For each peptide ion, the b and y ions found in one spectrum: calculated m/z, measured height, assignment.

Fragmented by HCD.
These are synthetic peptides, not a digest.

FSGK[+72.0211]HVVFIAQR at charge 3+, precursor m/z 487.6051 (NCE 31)
175.119 30 y1
235.108 17 b2
244.153 5 y4 2+
303.178 14 y2
315.156 14 b5 2+
317.687 4 y5 2+
364.690 12 b6 2+
374.215 68 y3
414.224 3 b7 2+
485.285 39 y8 2+
487.299 70 y4
487.758 4 b8 2+
492.245 2 b4
585.343 9 y9 2+
613.854 25 y10 2+
629.304 22 b5
634.367 100 y5
657.370 83 y11 2+
728.373 19 b6
733.436 89 y6
827.441 15 b7
832.504 37 y7
969.563 19 y8
974.509 3 b8
1158.631 1 b10

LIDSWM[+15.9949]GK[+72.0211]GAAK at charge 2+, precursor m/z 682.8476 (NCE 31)
147.113 60 y1
218.150 39 y2
227.175 36 b2
289.187 2 y3
302.177 100 y6 2+
342.202 19 b3
346.208 19 y4
429.234 34 b4
468.734 22 y8 2+
510.247 20 b8 2+
546.325 8 y5
569.763 2 y10 2+
603.346 37 y6
626.306 10 y11 2+
750.381 35 y7
936.461 21 y8
1023.493 7 y9
1138.520 41 y10
1147.545 1 b10
1251.604 12 y11

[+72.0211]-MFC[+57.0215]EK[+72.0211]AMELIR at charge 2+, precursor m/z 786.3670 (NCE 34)
175.119 100 y1
204.069 8 b1
288.203 41 y2
351.137 17 b2
401.287 22 y3
530.330 30 y4
661.370 30 y5
732.407 69 y6
932.523 58 y7
1061.566 53 y8
1368.665 20 y10

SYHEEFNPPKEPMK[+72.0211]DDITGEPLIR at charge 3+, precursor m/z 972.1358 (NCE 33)
175.119 44 y1
388.162 56 b3
498.340 55 y4
517.204 40 b4
646.247 38 b5
684.404 28 y6
778.903 19 y13 2+
785.452 78 y7
793.315 22 b6
898.536 31 y8
907.358 52 b7
951.422 12 b15 2+
955.998 15 y16 2+
1004.411 11 b8
1004.525 100 y17 2+
1013.563 33 y9
1128.589 48 y10
1328.706 29 y11
1459.746 10 y12
1556.799 70 y13
1685.841 14 y14

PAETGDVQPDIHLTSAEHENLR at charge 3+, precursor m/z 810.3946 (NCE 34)
169.097 70 b2
175.119 13 y1
288.203 4 y2
298.140 42 b3
399.187 10 b4
402.246 11 y3
456.209 8 b5
531.289 8 y4
571.236 20 b6
585.299 3 y10 2+
630.796 11 b12 2+
653.829 20 y11 2+
668.347 24 y5
670.304 7 b7
687.338 9 b13 2+
710.371 20 y12 2+
767.884 4 y13 2+
797.390 11 y6
798.363 14 b8
816.410 61 y14 2+
816.897 52 b16 2+
868.427 16 y7
929.974 15 y16 2+
955.459 40 y8
987.487 7 y17 2+
1010.443 10 b10
1015.998 16 y18 2+
1056.507 100 y9
1066.522 19 y19 2+
1123.527 10 b11
1131.043 12 y20 2+
1166.562 15 y21 2+
1169.591 66 y10
1306.650 41 y11
1419.734 13 y12
1534.761 4 y13
1631.814 41 y14
1632.786 37 b16
1759.872 3 y15

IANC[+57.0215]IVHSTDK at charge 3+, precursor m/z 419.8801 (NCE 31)
147.113 68 y1
182.097 4 y3 2+
185.128 78 b2
225.613 3 y4 2+
262.140 31 y2
294.143 18 y5 2+
343.677 3 y6 2+
363.187 17 y3
400.219 1 y7 2+
404.710 2 b7 2+
450.219 60 y4
459.202 15 b4
480.234 48 y8 2+
537.256 55 y9 2+
572.774 86 y10 2+
587.278 54 y5
671.354 1 b6
686.347 100 y6
799.431 53 y7
959.461 33 y8

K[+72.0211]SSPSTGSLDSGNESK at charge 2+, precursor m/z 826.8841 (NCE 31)
147.113 12 y1
234.145 27 y2
288.155 47 b2
363.187 6 y3
375.187 100 b3
459.232 2 b9 2+
468.717 1 y9 2+
472.240 2 b4
477.230 4 y4
497.228 2 y10 2+
534.252 8 y5
547.752 4 y11 2+
559.272 4 b5
591.268 4 y12 2+
621.284 33 y6
639.794 37 y13 2+
660.320 2 b6
683.310 26 y14 2+
710.315 2 b14 2+
736.311 24 y7
849.395 16 y8
936.427 17 y9
993.448 39 y10
1032.484 1 b10
1094.496 22 y11
1181.528 20 y12
1278.581 86 y13
1290.581 1 b13
1365.613 32 y14
1419.623 1 b14
1452.645 18 y15

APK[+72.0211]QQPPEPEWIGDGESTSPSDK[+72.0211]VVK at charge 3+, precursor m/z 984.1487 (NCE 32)
147.113 51 y1
169.097 5 b2
173.128 18 y3 2+
246.181 14 y2
249.140 2 b4 2+
345.250 9 y3
361.695 7 b6 2+
369.213 16 b3
422.742 26 y7 2+
497.272 20 b4
523.269 4 b9 2+
545.366 41 y4
587.791 4 b10 2+
625.330 92 b5
680.830 13 b11 2+
722.383 17 b6
737.372 9 b12 2+
739.354 12 y14 2+
747.425 9 y6
765.883 2 b13 2+
844.477 100 y7
851.907 9 b15 2+
888.936 14 y16 2+
931.509 49 y8
948.479 60 b8
953.457 5 y17 2+
959.945 5 b17 2+
1032.557 33 y9
1045.531 2 b9
1115.031 2 y20 2+
1119.589 54 y10
1146.027 1 b21 2+
1163.558 16 y21 2+
1174.574 59 b10
1248.632 4 y11
1305.653 21 y12
1360.653 26 b11
1402.667 3 b25 2+
1420.680 5 y13
1473.737 10 b12
1477.702 33 y14
1590.786 6 y15
1645.786 1 b14

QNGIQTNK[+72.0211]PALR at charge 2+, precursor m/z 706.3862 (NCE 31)
175.119 43 y1
243.109 30 b2
288.203 7 y2
300.130 33 b3
359.240 6 y3
413.214 15 b4
456.293 100 y4
500.283 5 y8 2+
541.273 3 b5
556.825 1 y9 2+
642.357 4 y11 2+
656.409 28 y5
756.363 1 b7
770.452 40 y6
871.500 87 y7
956.480 1 b8
999.558 100 y8
1112.642 11 y9
1169.664 35 y10
1237.654 1 b11
1283.707 4 y11